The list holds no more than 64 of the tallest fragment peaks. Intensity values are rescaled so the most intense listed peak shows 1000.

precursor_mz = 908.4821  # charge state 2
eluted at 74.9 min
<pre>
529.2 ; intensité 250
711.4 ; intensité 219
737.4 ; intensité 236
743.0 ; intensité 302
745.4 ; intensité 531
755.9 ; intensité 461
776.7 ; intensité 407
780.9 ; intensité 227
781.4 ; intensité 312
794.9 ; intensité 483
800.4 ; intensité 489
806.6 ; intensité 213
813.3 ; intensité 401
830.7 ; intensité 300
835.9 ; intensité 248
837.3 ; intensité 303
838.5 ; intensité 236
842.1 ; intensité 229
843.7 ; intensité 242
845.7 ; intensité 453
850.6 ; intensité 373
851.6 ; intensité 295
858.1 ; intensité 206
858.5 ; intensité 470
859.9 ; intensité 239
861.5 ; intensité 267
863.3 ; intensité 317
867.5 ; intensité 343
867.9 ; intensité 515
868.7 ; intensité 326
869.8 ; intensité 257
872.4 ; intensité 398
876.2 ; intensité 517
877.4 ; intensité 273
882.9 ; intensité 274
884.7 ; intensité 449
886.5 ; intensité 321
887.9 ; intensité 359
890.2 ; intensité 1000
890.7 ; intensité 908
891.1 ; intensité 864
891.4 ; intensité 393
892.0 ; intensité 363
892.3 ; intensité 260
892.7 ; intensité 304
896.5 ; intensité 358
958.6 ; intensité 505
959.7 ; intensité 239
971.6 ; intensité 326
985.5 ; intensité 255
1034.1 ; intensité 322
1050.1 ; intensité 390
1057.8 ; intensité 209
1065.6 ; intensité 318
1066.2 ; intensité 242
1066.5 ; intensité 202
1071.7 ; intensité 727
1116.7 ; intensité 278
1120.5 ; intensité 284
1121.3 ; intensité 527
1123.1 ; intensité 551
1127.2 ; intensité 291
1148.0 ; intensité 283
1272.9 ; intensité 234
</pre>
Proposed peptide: AQSLLQGFILSIQEDGP
Confidence: 60%
Peak annotations:
<pre>
529.2 ; intensité 250 [?]
711.4 ; intensité 219 [?]
737.4 ; intensité 236 [?]
743.0 ; intensité 302 [?]
745.4 ; intensité 531 [y7]
755.9 ; intensité 461 [?]
776.7 ; intensité 407 [?]
780.9 ; intensité 227 [?]
781.4 ; intensité 312 [?]
794.9 ; intensité 483 [?]
800.4 ; intensité 489 [?]
806.6 ; intensité 213 [?]
813.3 ; intensité 401 [?]
830.7 ; intensité 300 [?]
835.9 ; intensité 248 [?]
837.3 ; intensité 303 [?]
838.5 ; intensité 236 [?]
842.1 ; intensité 229 [?]
843.7 ; intensité 242 [?]
845.7 ; intensité 453 [?]
850.6 ; intensité 373 [?]
851.6 ; intensité 295 [?]
858.1 ; intensité 206 [?]
858.5 ; intensité 470 [y8]
859.9 ; intensité 239 [?]
861.5 ; intensité 267 [?]
863.3 ; intensité 317 [?]
867.5 ; intensité 343 [?]
867.9 ; intensité 515 [?]
868.7 ; intensité 326 [?]
869.8 ; intensité 257 [?]
872.4 ; intensité 398 [?]
876.2 ; intensité 517 [?]
877.4 ; intensité 273 [?]
882.9 ; intensité 274 [?]
884.7 ; intensité 449 [?]
886.5 ; intensité 321 [?]
887.9 ; intensité 359 [?]
890.2 ; intensité 1000 [?]
890.7 ; intensité 908 [?]
891.1 ; intensité 864 [?]
891.4 ; intensité 393 [?]
892.0 ; intensité 363 [?]
892.3 ; intensité 260 [?]
892.7 ; intensité 304 [?]
896.5 ; intensité 358 [?]
958.6 ; intensité 505 [b9]
959.7 ; intensité 239 [b9 isotope]
971.6 ; intensité 326 [y9]
985.5 ; intensité 255 [?]
1034.1 ; intensité 322 [?]
1050.1 ; intensité 390 [?]
1057.8 ; intensité 209 [?]
1065.6 ; intensité 318 [?]
1066.2 ; intensité 242 [?]
1066.5 ; intensité 202 [?]
1071.7 ; intensité 727 [b10]
1116.7 ; intensité 278 [?]
1120.5 ; intensité 284 [?]
1121.3 ; intensité 527 [?]
1123.1 ; intensité 551 [?]
1127.2 ; intensité 291 [?]
1148.0 ; intensité 283 [?]
1272.9 ; intensité 234 [?]
</pre>

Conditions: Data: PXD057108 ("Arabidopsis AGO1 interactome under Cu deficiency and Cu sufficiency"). Derived from Arabidopsis thaliana. Recorded for this sample: strain: Col-0; material: seedlings; time: 12 days growth; extract: Strep-Tactin affinity purification of TST-AGO1 complexes. Protease for the digest: trypsin. Recorded with CID fragmentation (instrument: Orbitrap Fusion). Expect fragment mass errors of up to 0.5 m/z.